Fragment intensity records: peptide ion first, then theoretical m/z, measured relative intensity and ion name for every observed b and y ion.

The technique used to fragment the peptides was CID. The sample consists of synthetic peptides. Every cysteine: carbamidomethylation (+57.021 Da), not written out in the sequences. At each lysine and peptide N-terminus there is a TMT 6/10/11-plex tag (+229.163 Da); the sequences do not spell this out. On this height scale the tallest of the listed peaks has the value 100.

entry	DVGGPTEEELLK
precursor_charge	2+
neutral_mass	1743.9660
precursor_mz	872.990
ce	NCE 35
- 345.197, 100 [b1]
- 376.276, 81 [y1]
- 444.266, 45 [b2]
- 489.360, 54 [y2]
- 501.287, 50 [b3]
- 558.308, 52 [b4]
- 602.444, 66 [y3]
- 655.361, 7 [b5]
- 700.895, 2 [y11^2+]
- 731.486, 52 [y4]
- 756.409, 20 [b6]
- 860.529, 39 [y5]
- 885.452, 37 [b7]
- 989.572, 23 [y6]
- 1014.494, 52 [b8]
- 1090.619, 8 [y7]
- 1143.537, 78 [b9]
- 1187.672, 62 [y8]
- 1244.694, 47 [y9]
- 1256.621, 61 [b10]
- 1301.715, 98 [y10]
- 1369.705, 54 [b11]
- 1400.783, 55 [y11]

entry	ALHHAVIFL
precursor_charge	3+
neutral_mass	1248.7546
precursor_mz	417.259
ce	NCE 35
- 132.102, 4 [y1]
- 279.170, 6 [y2]
- 380.227, 1 [b5^2+]
- 429.761, 6 [b6^2+]
- 486.303, 37 [b7^2+]
- 559.837, 100 [b8^2+]

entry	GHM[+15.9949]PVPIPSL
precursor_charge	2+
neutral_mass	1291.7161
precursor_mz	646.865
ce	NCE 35
- 219.134, 3 [y2]
- 316.187, 73 [y3]
- 384.207, 31 [b5^2+]
- 424.251, 5 [b2]
- 432.734, 5 [b6^2+]
- 489.276, 63 [b7^2+]
- 526.324, 27 [y5]
- 537.802, 2 [b8^2+]
- 571.286, 12 [b3]
- 581.318, 8 [b9^2+]
- 722.445, 6 [y7]
- 767.407, 67 [b5]
- 869.480, 2 [y8]
- 977.544, 100 [b7]

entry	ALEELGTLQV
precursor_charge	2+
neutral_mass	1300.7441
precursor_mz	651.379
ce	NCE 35
- 246.145, 30 [y2]
- 359.229, 10 [y3]
- 414.291, 1 [b2]
- 460.277, 3 [y4]
- 517.298, 13 [y5]
- 543.334, 7 [b3]
- 630.382, 14 [y6]
- 672.377, 19 [b4]
- 759.425, 3 [y7]
- 785.461, 29 [b5]
- 842.482, 11 [b6]
- 943.530, 59 [b7]
- 1056.614, 100 [b8]

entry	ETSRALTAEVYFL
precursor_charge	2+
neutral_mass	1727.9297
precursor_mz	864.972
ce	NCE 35
- 279.170, 1 [y2]
- 359.213, 2 [b1]
- 444.261, 1 [b6^2+]
- 530.303, 4 [b8^2+]
- 594.825, 41 [b9^2+]
- 635.346, 3 [y11^2+]
- 644.359, 54 [b10^2+]
- 670.345, 2 [y5]
- 703.394, 4 [b4]
- 725.891, 94 [b11^2+]
- 741.382, 2 [y6]
- 799.425, 100 [b12^2+]
- 842.429, 8 [y7]
- 887.515, 3 [b6]
- 988.562, 2 [b7]
- 1059.600, 3 [b8]
- 1188.642, 10 [b9]
- 1269.684, 1 [y11]
- 1287.711, 12 [b10]
- 1370.731, 2 [y12]
- 1450.774, 8 [b11]

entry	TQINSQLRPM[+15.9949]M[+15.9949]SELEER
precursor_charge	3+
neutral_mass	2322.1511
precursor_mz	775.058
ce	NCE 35
- 304.162, 40 [y2]
- 546.288, 20 [y4]
- 585.843, 20 [b8^2+]
- 889.442, 20 [b13^2+]
- 1010.506, 100 [b15^2+]
- 1075.027, 40 [b16^2+]

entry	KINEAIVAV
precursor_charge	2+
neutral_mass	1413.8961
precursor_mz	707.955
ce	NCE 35
- 472.313, 5 [y5]
- 507.821, 23 [b5^2+]
- 564.363, 67 [b6^2+]
- 613.897, 100 [b7^2+]
- 649.416, 75 [b8^2+]
- 1014.635, 2 [b5]
- 1127.719, 3 [b6]

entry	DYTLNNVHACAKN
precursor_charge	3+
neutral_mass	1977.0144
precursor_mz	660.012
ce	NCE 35
- 345.197, 6 [b1]
- 465.245, 41 [y6^2+]
- 490.319, 15 [y2]
- 508.260, 6 [b2]
- 514.779, 5 [y7^2+]
- 561.356, 24 [y3]
- 571.801, 14 [y8^2+]
- 593.806, 63 [b8^2+]
- 609.308, 16 [b3]
- 628.822, 8 [y9^2+]
- 629.325, 65 [b9^2+]
- 685.364, 2 [y10^2+]
- 709.340, 25 [b10^2+]
- 721.386, 76 [y4]
- 722.392, 47 [b4]
- 735.888, 4 [y11^2+]
- 744.859, 14 [b11^2+]
- 792.424, 100 [y5]
- 817.420, 10 [y12^2+]
- 836.435, 25 [b5]
- 923.488, 1 [b12^2+]
- 929.482, 49 [y6]
- 950.478, 52 [b6]
- 1028.551, 2 [y7]
- 1049.547, 81 [b7]
- 1186.605, 2 [b8]

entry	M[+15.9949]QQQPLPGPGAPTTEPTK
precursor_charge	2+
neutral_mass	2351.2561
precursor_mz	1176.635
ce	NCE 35
- 376.276, 3 [y1]
- 477.323, 1 [y2]
- 505.264, 1 [b2]
- 574.376, 37 [y3]
- 633.323, 4 [b3]
- 691.380, 3 [y12^2+]
- 703.419, 5 [y4]
- 761.381, 21 [b4]
- 796.448, 2 [y14^2+]
- 804.466, 5 [y5]
- 858.434, 3 [b5]
- 905.514, 1 [y6]
- 971.518, 46 [b6]
- 1002.567, 50 [y7]
- 1068.571, 1 [b7]
- 1073.604, 6 [y8]
- 1125.592, 7 [b8]
- 1130.625, 2 [y9]
- 1227.678, 19 [y10]
- 1279.667, 2 [b10]
- 1284.700, 6 [y11]
- 1350.704, 16 [b11]
- 1381.752, 100 [y12]
- 1494.837, 3 [y13]
- 1548.804, 2 [b13]
- 1591.889, 37 [y14]
- 1649.852, 2 [b14]
- 1719.948, 1 [y15]
- 1778.894, 10 [b15]
- 1976.995, 2 [b17]

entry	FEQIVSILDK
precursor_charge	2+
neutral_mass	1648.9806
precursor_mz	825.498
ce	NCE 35
- 376.276, 84 [y1]
- 377.239, 18 [b1]
- 491.303, 19 [y2]
- 506.281, 34 [b2]
- 604.387, 34 [y3]
- 634.340, 48 [b3]
- 717.471, 16 [y4]
- 747.424, 60 [b4]
- 804.503, 59 [y5]
- 846.492, 47 [b5]
- 903.571, 55 [y6]
- 933.524, 25 [b6]
- 1016.655, 24 [y7]
- 1046.608, 14 [b7]
- 1144.714, 29 [y8]
- 1159.692, 23 [b8]
- 1273.756, 26 [y9]
- 1274.719, 100 [b9]

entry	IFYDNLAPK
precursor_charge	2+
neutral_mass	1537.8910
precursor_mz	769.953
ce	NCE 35
- 343.254, 2 [b1]
- 473.328, 9 [y2]
- 490.323, 31 [b2]
- 544.366, 2 [y3]
- 653.386, 26 [b3]
- 657.450, 11 [y4]
- 771.493, 22 [y5]
- 882.456, 28 [b5]
- 886.520, 17 [y6]
- 995.540, 48 [b6]
- 1049.583, 22 [y7]
- 1066.577, 100 [b7]
- 1196.651, 35 [y8]

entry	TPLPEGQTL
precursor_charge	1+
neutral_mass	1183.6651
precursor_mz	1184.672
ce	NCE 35
- 331.218, 2 [b1]
- 541.355, 49 [b3]
- 644.325, 84 [y6]
- 757.409, 6 [y7]
- 767.450, 41 [b5]
- 824.472, 11 [b6]
- 854.462, 100 [y8]
- 952.530, 38 [b7]
- 1053.578, 39 [b8]

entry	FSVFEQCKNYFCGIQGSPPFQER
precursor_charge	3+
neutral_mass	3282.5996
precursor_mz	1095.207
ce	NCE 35
- 377.239, 6 [b1]
- 432.220, 2 [y3]
- 459.227, 2 [y8^2+]
- 464.271, 9 [b2]
- 563.339, 9 [b3]
- 579.289, 2 [y4]
- 676.341, 7 [y5]
- 688.325, 1 [y12^2+]
- 710.407, 10 [b4]
- 742.902, 11 [b8^2+]
- 773.394, 77 [y6]
- 799.924, 29 [b9^2+]
- 839.450, 19 [b5]
- 843.391, 2 [y14^2+]
- 860.426, 12 [y7]
- 881.455, 34 [b10^2+]
- 900.412, 4 [y15^2+]
- 917.448, 36 [y8]
- 954.990, 19 [b11^2+]
- 967.509, 11 [b6]
- 1035.005, 24 [b12^2+]
- 1045.506, 34 [y9]
- 1063.516, 100 [b13^2+]
- 1079.041, 5 [y16^2+]
- 1120.058, 41 [b14^2+]
- 1127.539, 4 [b7]
- 1158.590, 10 [y10]
- 1184.087, 34 [b15^2+]
- 1212.598, 23 [b16^2+]
- 1215.612, 21 [y11]
- 1223.086, 13 [y18^2+]
- 1256.114, 76 [b17^2+]
- 1287.607, 13 [y19^2+]
- 1304.640, 2 [b18^2+]
- 1353.167, 5 [b19^2+]
- 1361.141, 39 [y20^2+]
- 1375.642, 24 [y12]
- 1410.675, 12 [y21^2+]
- 1426.701, 8 [b20^2+]
- 1454.191, 38 [y22^2+]
- 1484.797, 3 [b8]
- 1490.730, 6 [b21^2+]
- 1522.711, 21 [y13]
- 1555.251, 43 [b22^2+]
- 1598.840, 5 [b9]
- 1685.774, 9 [y14]
- 1761.903, 4 [b10]
- 1799.817, 8 [y15]
- 1908.972, 4 [b11]

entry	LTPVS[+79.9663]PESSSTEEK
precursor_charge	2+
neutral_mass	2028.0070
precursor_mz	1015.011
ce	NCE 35
- 343.254, 10 [b1]
- 376.276, 10 [y1]
- 444.302, 32 [b2]
- 505.318, 9 [y2]
- 634.361, 3 [y3]
- 640.423, 9 [b4]
- 735.409, 4 [y4]
- 744.837, 7 [y11^2+]
- 793.363, 2 [y12^2+]
- 807.422, 1 [b5]
- 822.441, 6 [y5]
- 843.887, 2 [y13^2+]
- 909.473, 10 [y6]
- 996.505, 27 [y7]
- 1033.517, 4 [b7]
- 1125.547, 2 [y8]
- 1222.600, 100 [y9]
- 1389.598, 3 [y10]
- 1488.667, 22 [y11]
- 1585.720, 15 [y12]
- 1653.746, 2 [b13]
- 1686.767, 3 [y13]